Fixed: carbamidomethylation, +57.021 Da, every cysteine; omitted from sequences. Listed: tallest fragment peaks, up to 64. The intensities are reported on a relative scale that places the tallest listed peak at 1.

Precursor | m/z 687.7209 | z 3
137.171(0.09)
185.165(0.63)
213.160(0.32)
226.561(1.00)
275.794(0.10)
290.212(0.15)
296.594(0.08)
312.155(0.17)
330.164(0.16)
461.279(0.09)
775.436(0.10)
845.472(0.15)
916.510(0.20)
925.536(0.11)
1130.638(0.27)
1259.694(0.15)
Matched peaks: y4 at 461.28; y8 at 845.47; y9 +A at 916.51; y11 +TI at 1130.64; y12 +E at 1259.69; b2 +LV at 213.16; a2 at 185.17; int. IDT-H2O at 312.16; int. IDT at 330.16
First choice: LVIDTLFETIAAALEKGEK (prob. 90%)
Elemental formula: C94H157N21O30
Error: +0.2 ppm
Matched intensity: 56%
Backbone bonds with an ion: 6 of 18
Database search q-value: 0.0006
Precursor neutral mass: 2060.141 Da
Stretches of unproven order: L1-V2, I3-F7, T9-I10, A12-E15, K16-K19

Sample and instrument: Sample details: organism: Fervidobacterium sp; strain: DSM 21710; genome: CP126500. The proteins had been digested by trypsin. Tandem mass spectra were obtained on Orbitrap Exploris 480.